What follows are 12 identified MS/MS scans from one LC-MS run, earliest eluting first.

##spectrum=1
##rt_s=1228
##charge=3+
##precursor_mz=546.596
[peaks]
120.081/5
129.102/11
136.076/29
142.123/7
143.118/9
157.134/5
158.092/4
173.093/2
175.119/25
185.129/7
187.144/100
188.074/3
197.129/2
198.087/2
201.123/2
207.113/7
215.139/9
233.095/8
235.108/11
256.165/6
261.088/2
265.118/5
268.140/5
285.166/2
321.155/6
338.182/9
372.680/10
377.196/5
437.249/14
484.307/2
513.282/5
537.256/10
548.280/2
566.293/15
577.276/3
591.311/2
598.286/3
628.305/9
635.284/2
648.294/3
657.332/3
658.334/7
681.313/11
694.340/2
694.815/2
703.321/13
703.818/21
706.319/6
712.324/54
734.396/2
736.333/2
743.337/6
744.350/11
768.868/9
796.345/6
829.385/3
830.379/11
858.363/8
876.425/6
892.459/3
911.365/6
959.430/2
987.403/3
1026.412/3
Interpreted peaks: 175.119 = y1; 338.182 = y2; 437.249 = y3; 566.293 = y4; 681.313 = y5; 796.345 = y6; 911.365 = y7; 1026.412 = y8; 648.294 = y10++; 712.324 = y11++; 768.868 = y12++; 215.139 = b2; 158.092 = y1-NH3; 321.155 = y2-NH3; 548.280 = y4-H2O; 703.321 = y11-H2O++; 703.818 = y11-NH3++; 197.129 = b2-H2O; 187.144 = a2; 285.166 = QR internal; 136.076 = Imm-Y
Peptide call: TIQRIDDDDEVYR (confidence 99%)

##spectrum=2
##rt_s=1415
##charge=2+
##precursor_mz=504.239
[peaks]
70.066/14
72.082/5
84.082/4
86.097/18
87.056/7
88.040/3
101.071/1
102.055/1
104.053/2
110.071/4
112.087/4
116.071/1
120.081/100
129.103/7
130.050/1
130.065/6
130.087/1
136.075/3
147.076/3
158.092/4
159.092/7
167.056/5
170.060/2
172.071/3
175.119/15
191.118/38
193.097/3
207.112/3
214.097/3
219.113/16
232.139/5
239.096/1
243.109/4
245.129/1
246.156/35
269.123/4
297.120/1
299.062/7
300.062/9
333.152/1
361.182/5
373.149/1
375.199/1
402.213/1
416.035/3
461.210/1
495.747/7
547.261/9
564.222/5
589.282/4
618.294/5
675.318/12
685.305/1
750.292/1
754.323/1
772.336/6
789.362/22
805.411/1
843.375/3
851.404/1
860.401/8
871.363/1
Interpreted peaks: 175.119 = y1; 246.156 = y2; 361.182 = y3; 547.261 = y4; 618.294 = y5; 675.318 = y6; 789.362 = y7; 860.401 = y8; 219.113 = b2; 333.152 = b3; 461.210 = b5; 158.092 = y1-NH3; 772.336 = y7-NH3; 843.375 = y8-NH3; 373.149 = b4-NH3; 191.118 = a2; 172.071 = NG internal; 243.109 = ANG internal; 87.056 = Imm-N; 88.040 = Imm-D; 112.087 = Imm-R-NH3; 120.081 = Imm-F; 159.092 = Imm-W
Peptide call: FANGAWDAR (confidence 99%)

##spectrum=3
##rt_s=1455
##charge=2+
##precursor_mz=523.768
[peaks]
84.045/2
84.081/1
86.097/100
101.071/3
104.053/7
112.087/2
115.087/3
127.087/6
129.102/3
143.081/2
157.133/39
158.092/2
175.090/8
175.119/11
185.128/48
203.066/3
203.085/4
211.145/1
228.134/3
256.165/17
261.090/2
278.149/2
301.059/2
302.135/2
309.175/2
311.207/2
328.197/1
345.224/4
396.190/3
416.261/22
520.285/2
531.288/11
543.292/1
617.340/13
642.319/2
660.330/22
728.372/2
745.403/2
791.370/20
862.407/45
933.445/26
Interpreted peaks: 175.119 = y1; 345.224 = y3; 416.261 = y4; 531.288 = y5; 660.330 = y6; 791.370 = y7; 396.190 = y7++; 862.407 = y8; 933.445 = y9; 185.128 = b2; 256.165 = b3; 158.092 = y1-NH3; 328.197 = y3-NH3; 642.319 = y6-H2O; 157.133 = a2; 115.087 = AA-CO internal; 143.081 = AA internal; 175.090 = AM-CO internal; 203.085 = AM internal; 261.090 = ME internal; 84.045 = Imm-E-H2O; 86.097 = Imm-L/I; 104.053 = Imm-M; 112.087 = Imm-R-NH3
Peptide call: IAAMEDAGIR (confidence 99%)
Likely also present: SDVQPPFTR (2+, m/z 523.77): 203.066 = b2; 302.135 = b3; 520.285 = y4; 617.340 = y5; 745.403 = y6

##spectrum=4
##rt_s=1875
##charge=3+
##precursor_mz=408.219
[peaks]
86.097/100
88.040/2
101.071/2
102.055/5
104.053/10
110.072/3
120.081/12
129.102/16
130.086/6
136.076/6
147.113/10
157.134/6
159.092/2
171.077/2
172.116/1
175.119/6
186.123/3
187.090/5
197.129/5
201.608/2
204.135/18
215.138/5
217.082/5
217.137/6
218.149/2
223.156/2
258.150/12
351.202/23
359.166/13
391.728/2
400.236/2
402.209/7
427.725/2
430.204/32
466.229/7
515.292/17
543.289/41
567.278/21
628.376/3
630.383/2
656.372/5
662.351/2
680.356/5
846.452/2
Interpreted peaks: 147.113 = y1; 204.135 = y2; 351.202 = y3; 466.229 = y4; 567.278 = y5; 680.356 = y6; 359.166 = b3; 430.204 = b4; 543.289 = b5; 656.372 = b6; 129.102 = y1-H2O; 130.086 = y1-NH3; 186.123 = y2-H2O; 662.351 = y6-H2O; 427.725 = b8-H2O++; 402.209 = a4; 515.292 = a5; 628.376 = a6; 197.129 = LT-H2O internal; 215.138 = LT internal; 217.082 = TD internal; 86.097 = Imm-L/I; 88.040 = Imm-D; 120.081 = Imm-F
Peptide call: SRDALLTDFGK (confidence 99%)

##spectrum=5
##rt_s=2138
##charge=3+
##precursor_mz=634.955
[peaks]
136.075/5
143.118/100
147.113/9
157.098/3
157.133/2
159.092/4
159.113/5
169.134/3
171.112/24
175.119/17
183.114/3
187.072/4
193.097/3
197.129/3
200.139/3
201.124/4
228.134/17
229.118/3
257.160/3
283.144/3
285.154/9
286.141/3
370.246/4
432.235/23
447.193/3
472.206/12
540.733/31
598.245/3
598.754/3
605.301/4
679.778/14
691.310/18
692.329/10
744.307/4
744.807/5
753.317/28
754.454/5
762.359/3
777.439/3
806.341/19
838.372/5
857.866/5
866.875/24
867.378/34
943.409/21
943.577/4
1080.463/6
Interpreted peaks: 175.119 = y1; 432.235 = y3; 691.310 = y6; 806.341 = y7; 943.409 = y8; 472.206 = y8++; 1080.463 = y9; 540.733 = y9++; 598.245 = y10++; 679.778 = y11++; 753.317 = y12++; 838.372 = y14++; 866.875 = y15++; 171.112 = b2; 228.134 = b3; 285.154 = b4; 744.307 = y12-H2O++; 744.807 = y12-NH3++; 857.866 = y15-H2O++; 143.118 = a2; 200.139 = a3; 257.160 = a4; 136.075 = Imm-Y; 159.092 = Imm-W; 867.378 = y15++ iso1
Peptide call: GIGGIFYDHHDSGDWAR (confidence 99%)

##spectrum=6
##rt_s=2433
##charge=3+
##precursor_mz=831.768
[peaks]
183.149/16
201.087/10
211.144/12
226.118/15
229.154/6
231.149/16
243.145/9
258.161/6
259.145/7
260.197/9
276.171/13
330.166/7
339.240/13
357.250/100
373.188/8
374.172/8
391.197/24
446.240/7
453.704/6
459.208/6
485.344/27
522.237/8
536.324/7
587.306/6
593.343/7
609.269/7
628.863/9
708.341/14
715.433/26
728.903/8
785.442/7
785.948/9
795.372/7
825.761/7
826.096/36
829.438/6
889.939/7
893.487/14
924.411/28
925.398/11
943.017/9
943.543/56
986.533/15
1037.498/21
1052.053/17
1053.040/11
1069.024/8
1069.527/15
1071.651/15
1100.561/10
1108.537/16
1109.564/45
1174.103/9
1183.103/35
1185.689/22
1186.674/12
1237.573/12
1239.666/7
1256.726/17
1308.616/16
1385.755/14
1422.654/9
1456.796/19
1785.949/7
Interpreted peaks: 260.197 = y2; 357.250 = y3; 485.344 = y4; 715.433 = y6; 943.543 = y8; 1071.651 = y9; 536.324 = y9++; 1185.689 = y10; 593.343 = y10++; 1256.726 = y11; 628.863 = y11++; 1385.755 = y12; 1456.796 = y13; 728.903 = y13++; 785.442 = y14++; 1785.949 = y16; 893.487 = y16++; 943.017 = y17++; 986.533 = y18++; 1052.053 = y19++; 1109.564 = y20++; 1183.103 = y21++; 276.171 = b2; 391.197 = b3; 522.237 = b4; 609.269 = b5; 708.341 = b6; 795.372 = b7; 924.411 = b8; 1037.498 = b9; 1108.537 = b10; 1237.573 = b11; 1308.616 = b12; 1422.654 = b13; 889.939 = b16++; 1069.024 = b19++; 1174.103 = b21++; 339.240 = y3-H2O; 1100.561 = y20-H2O++; 258.161 = b2-H2O; 259.145 = b2-NH3; 373.188 = b3-H2O; 374.172 = b3-NH3; 453.704 = b8-H2O++; 825.761 = parent-H2O+++; 826.096 = parent-NH3+++; 183.149 = PL-CO internal; 201.087 = AE internal; 211.144 = PL internal; 243.145 = NK internal; 330.166 = SEL internal; 459.208 = LDTE internal; 785.948 = y14++ iso1; 1069.527 = b19++ iso1
Peptide call: KFDMSVSELAEANKLDTEKPLK (confidence 99%)

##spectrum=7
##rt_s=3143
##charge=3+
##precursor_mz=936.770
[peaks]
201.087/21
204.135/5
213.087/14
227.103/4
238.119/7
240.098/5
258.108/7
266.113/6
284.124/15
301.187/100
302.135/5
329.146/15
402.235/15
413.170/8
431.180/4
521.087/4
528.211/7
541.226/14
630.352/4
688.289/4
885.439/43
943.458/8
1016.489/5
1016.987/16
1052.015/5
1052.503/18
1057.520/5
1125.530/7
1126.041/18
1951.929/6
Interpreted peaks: 204.135 = y2; 301.187 = y3; 402.235 = y4; 630.352 = y6; 885.439 = y16++; 1016.489 = y18++; 1052.015 = y19++; 1125.530 = y20++; 302.135 = b3; 431.180 = b4; 213.087 = b2-H2O; 284.124 = b3-H2O; 413.170 = b4-H2O; 541.226 = b5-H2O; 688.289 = b6-H2O; 201.087 = AE internal; 227.103 = PE internal; 240.098 = EQ-H2O internal; 258.108 = EQ internal; 329.146 = AEQ internal; 528.211 = DPEW internal; 1126.041 = y20++ iso1
Peptide call: ETAEQFAFDPEWDKGAQEVDLTPGK (confidence 90%)

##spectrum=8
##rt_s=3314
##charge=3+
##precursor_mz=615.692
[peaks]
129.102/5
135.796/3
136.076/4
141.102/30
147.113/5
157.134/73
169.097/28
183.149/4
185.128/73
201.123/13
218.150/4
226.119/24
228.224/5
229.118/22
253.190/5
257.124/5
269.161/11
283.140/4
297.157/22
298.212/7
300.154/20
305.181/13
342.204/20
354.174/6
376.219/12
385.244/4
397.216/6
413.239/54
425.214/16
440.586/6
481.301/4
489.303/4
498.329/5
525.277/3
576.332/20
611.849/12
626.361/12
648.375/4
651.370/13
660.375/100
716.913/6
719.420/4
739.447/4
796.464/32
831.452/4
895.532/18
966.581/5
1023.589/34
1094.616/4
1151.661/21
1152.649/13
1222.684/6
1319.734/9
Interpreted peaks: 147.113 = y1; 218.150 = y2; 305.181 = y3; 376.219 = y4; 489.303 = y5; 626.361 = y6; 739.447 = y7; 796.464 = y8; 895.532 = y9; 966.581 = y10; 1023.589 = y11; 1094.616 = y12; 1151.661 = y13; 576.332 = y13++; 1222.684 = y14; 611.849 = y14++; 1319.734 = y15; 660.375 = y15++; 716.913 = y16++; 185.128 = b2; 298.212 = b3; 413.239 = b4; 129.102 = y1-H2O; 201.123 = y2-NH3; 651.370 = y15-H2O++; 157.134 = a2; 385.244 = a4; 141.102 = PA-CO internal; 169.097 = PA internal; 226.119 = PAG internal; 229.118 = ID internal; 257.124 = AGAG internal; 297.157 = PAGA internal; 342.204 = LID internal; 354.174 = PAGAG internal; 425.214 = PAGAGA internal
Peptide call: ALIDIPAGAGAVGLHLASAK (confidence 99%)

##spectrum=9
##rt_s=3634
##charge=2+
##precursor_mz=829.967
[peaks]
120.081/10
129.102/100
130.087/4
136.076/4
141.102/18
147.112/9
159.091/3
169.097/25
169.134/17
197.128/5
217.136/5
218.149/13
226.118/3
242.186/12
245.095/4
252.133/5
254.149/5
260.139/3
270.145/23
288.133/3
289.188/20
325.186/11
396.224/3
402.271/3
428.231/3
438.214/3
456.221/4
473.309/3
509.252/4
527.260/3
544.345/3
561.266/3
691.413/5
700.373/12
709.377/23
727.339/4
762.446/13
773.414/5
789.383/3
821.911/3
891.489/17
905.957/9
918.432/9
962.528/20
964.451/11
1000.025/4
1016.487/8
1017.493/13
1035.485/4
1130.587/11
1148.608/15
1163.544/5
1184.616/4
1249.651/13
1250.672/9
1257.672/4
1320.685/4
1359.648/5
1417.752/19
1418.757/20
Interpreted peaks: 147.112 = y1; 218.149 = y2; 289.188 = y3; 402.271 = y4; 473.309 = y5; 544.345 = y6; 691.413 = y7; 762.446 = y8; 891.489 = y9; 962.528 = y10; 1148.608 = y11; 1249.651 = y12; 1320.685 = y13; 1417.752 = y14; 709.377 = y14++; 773.414 = y15++; 242.186 = b2; 1257.672 = b12; 129.102 = y1-H2O; 130.087 = y1-NH3; 1130.587 = y11-H2O; 700.373 = y14-H2O++; 252.133 = PAT-H2O internal; 270.145 = PAT internal; 456.221 = PATW internal; 527.260 = PATWA internal; 120.081 = Imm-F; 159.091 = Imm-W; 1418.757 = y14 iso1
Peptide call: LKPATWAEAFAAIAAK (confidence 99%)
Likely also present: KAGEGGAAFEVLPVGAAPTMMDELK (3+, m/z 830.42): 789.383 = b9; 918.432 = b10; 964.451 = y8; 1017.493 = b11; 1035.485 = y9; 1163.544 = y11

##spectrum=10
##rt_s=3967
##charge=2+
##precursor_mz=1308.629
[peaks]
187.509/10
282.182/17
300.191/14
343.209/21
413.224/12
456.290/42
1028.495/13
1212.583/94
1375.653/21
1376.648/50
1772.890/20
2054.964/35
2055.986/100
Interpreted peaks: 343.209 = y3; 456.290 = y4; 1212.583 = y11; 1375.653 = y12; 2054.964 = y18; 300.191 = b3; 282.182 = b3-H2O; 413.224 = b4-H2O
Peptide call: LVSMMPEGPWLYPEDQTADLPAR (confidence 90%)

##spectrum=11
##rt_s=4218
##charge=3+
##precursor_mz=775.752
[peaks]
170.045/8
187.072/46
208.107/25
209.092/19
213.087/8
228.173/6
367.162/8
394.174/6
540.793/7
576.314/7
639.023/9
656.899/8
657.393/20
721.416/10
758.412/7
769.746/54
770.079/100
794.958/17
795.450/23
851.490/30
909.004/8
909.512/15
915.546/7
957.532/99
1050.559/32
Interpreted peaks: 915.546 = y8; 656.899 = y12++; 721.416 = y13++; 794.958 = y14++; 851.490 = y15++; 909.004 = y16++; 957.532 = y17++; 1050.559 = y19++; 208.107 = b2-H2O; 209.092 = b2-NH3; 394.174 = b4-H2O; 769.746 = parent-H2O+++; 770.079 = parent-NH3+++; 187.072 = GE internal; 213.087 = PD internal; 909.512 = y16++ iso1
Peptide call: QPGEPDLFEGLARPIFLNVGR (confidence 90%)

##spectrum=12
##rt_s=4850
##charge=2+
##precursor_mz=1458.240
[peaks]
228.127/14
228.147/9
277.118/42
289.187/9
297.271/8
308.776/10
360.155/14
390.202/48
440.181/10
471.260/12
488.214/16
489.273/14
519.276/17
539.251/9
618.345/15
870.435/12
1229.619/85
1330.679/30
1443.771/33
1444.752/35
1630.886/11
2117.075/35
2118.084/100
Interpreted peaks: 289.187 = y3; 519.276 = y5; 618.345 = y6; 1330.679 = y13; 1443.771 = y14; 2117.075 = y20; 277.118 = b2; 390.202 = b3; 489.273 = b4; 471.260 = b4-H2O; 360.155 = PFD internal; 488.214 = PFDQ internal
Peptide call: EFIVYFPFDQSVLTPEAQSVVTEAAK (confidence 90%)

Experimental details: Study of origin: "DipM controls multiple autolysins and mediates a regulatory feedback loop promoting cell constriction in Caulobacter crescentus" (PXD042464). Sample from Caulobacter vibrioides. Conditions of this sample: strain: NA1000 derivative; material: cells; extract: anti-FLAG co-immunoprecipitation after formaldehyde crosslinking. Enzymatic digestion was performed using trypsin. Peptides were fragmented with HCD and the spectra were recorded on Q Exactive Plus.